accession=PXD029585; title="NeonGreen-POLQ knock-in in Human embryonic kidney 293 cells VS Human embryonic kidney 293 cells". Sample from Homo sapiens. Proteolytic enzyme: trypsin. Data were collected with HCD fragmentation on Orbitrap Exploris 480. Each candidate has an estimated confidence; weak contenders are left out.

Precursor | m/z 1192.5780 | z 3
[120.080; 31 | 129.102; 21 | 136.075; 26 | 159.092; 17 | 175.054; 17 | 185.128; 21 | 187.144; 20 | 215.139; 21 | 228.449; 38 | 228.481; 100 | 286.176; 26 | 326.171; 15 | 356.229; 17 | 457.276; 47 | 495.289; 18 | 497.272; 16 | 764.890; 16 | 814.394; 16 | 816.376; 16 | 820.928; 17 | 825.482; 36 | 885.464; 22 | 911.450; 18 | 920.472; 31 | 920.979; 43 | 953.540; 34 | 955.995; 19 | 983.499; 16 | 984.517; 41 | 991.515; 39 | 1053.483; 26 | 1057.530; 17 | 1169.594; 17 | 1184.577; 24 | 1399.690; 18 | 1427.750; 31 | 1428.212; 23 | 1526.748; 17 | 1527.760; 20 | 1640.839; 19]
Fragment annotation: [(120.080, "b2-H2O 2+"), (286.176, "int. TIA"), (356.229, "b3"), (457.276, "b4"), (497.272, "int. PSAIQ"), (820.928, "b15 2+"), (825.482, "b8"), (920.472, "b17 2+"), (920.979, "b17 2+ isotope"), (953.540, "b9"), (955.995, "b18 2+"), (991.515, "b19 2+"), (1399.690, "b13"), (1527.760, "b14"), (1640.839, "b15")]
Call: KQVTPSAIQSETEQLQAAAMAAEAEQQLETIACS
Posterior probability: 0.90
Elemental formula: C148H247N41O57S2 | Share of listed intensity explained: 40% | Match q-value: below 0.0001 | From protein: Zinc finger and BTB domain-containing protein 14 (ZBTB14, O43829) | Observed mass: 3574.712 Da | Stretches of unproven order: K1-V3, P5-I8, S10-E13, Q16-A17, M20-S34